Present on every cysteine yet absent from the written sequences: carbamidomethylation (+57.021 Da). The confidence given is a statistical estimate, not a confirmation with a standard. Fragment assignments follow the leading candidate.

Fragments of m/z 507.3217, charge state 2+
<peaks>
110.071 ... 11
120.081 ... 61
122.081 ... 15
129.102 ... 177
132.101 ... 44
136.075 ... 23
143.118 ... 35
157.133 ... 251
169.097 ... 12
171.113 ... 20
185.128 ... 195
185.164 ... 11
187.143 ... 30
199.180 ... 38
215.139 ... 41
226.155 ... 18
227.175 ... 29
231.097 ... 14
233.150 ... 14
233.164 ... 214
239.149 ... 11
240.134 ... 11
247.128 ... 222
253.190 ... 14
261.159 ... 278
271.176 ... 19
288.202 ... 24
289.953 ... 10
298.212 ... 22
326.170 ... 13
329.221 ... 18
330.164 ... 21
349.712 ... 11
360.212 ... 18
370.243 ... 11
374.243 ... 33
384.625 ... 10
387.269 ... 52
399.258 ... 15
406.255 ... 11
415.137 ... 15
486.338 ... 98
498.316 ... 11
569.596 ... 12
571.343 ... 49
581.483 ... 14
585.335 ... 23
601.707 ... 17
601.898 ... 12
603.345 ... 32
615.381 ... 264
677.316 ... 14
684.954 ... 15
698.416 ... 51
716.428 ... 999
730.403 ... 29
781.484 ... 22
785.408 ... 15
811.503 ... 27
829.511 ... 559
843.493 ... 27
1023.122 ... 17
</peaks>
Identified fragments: 132.101 y1 +L | 288.202 y2 +R | 387.269 y3 +V | 486.338 y4 +V | 615.381 y5 +E | 716.428 y6 +T | 829.511 y7 +I | 185.128 b2 +AL | 298.212 b3 +I | 399.258 b4 +T | 271.176 y2-NH3 | 370.243 y3-NH3 | 698.416 y6-H2O | 349.712 y6-H2O^2 | 811.503 y7-H2O | 406.255 y7-H2O^2 | 157.133 a2 | 498.316 precursor-H2O^2 | 187.143 int(IT-CO) | 199.180 int(LI-CO) | 215.139 int(IT) | 227.175 int(LI) | 231.097 int(TE) | 330.164 int(TEV)
Potential peptides:
1. ALITEVVRL, very high
Monoisotopic mass: 1012.6281 Da | Mass error: +0.8 ppm | Bond coverage: 7 of 8 | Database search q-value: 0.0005 | Protein match: C2 domain-containing protein 3 (C2CD3, Q4AC94) | Neutral mass: 1012.629 Da | Residues whose order the peaks leave open: A1-L2

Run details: Peptides analyzed as is, no protease digest. Mass spectrometer used: Orbitrap Fusion Lumos.